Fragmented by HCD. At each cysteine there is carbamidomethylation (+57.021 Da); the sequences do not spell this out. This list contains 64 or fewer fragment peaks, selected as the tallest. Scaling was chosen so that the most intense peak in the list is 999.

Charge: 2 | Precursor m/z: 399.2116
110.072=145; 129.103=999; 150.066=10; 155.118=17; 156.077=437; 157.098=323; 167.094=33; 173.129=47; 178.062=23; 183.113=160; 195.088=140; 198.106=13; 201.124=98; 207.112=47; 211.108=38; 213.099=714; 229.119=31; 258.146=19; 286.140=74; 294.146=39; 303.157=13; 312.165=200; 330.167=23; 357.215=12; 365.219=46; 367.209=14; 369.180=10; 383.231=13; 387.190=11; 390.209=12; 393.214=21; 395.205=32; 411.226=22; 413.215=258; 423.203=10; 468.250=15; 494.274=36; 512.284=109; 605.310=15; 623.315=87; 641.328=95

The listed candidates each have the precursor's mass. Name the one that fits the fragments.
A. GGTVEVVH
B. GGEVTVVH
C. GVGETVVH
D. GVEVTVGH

(D)

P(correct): 99%
Fragment ions:
- 156.077: y1
- 213.099: y2
- 312.165: y3
- 413.215: y4
- 207.112: y4++
- 512.284: y5
- 641.328: y6
- 157.098: b2
- 286.140: b3
- 195.088: y2-H2O
- 395.205: y4-H2O
- 198.106: y4-H2O++
- 494.274: y5-H2O
- 623.315: y6-H2O
- 468.250: b5-H2O
- 129.103: a2
- 258.146: a3
- 390.209: p-H2O++
- 173.129: VT-CO internal
- 183.113: VT-H2O internal
- 201.124: VT internal
- 211.108: VE-H2O internal
- 229.119: VE internal
- 330.167: EVT internal
- 357.215: VTVG internal
- 110.072: immonium H